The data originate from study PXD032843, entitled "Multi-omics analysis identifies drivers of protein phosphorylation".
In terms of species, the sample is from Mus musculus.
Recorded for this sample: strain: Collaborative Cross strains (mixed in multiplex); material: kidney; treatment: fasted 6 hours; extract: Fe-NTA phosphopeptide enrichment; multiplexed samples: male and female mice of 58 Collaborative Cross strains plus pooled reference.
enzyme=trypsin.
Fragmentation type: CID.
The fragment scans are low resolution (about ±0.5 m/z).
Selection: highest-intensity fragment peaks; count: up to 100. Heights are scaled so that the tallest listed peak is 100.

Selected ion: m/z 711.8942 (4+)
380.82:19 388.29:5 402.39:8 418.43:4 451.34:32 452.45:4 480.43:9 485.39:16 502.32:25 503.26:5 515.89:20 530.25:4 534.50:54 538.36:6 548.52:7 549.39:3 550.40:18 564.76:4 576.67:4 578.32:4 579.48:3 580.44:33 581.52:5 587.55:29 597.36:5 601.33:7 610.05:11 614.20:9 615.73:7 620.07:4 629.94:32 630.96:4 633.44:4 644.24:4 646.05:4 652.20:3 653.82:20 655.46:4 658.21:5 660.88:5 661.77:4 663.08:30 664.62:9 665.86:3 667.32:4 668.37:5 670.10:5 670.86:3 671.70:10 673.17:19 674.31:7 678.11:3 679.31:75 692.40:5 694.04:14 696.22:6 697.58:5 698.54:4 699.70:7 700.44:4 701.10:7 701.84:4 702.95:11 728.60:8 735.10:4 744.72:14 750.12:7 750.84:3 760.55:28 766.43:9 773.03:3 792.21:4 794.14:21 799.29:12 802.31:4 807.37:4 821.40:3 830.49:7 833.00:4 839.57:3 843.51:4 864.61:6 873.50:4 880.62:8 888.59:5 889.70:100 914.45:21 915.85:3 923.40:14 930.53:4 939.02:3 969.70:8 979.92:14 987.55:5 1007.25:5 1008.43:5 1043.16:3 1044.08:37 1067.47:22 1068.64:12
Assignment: [+304.2071]-LPSVEEAEVSK[+304.2071]PS[+79.9663]PPASK[+304.2071] [95%]
Theoretical neutral mass: 2843.5503 Da; Intensity explained: 33%; Bonds covered: 8 of 17; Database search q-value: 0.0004; Protein match: Ladinin-1 (Lad1, P57016); Residues the ladder does not order: P2-E5, A7-E8, S10-K11, P12-A16
Peak annotations:
- 451.34: y1
- 538.36: y2
- 1067.47: y7
- 534.50: y7++
- 794.14: y9++
- 418.43: b1
- 830.49: b5
- 480.43: b6++
- 580.44: b8++
- 629.94: b9++
- 889.70: b11++
- 485.39: y7-H3PO4++
- 664.62: b10-H2O++
- 880.62: b11-H2O++
- 452.45: y1 iso1
- 1068.64: y7 iso1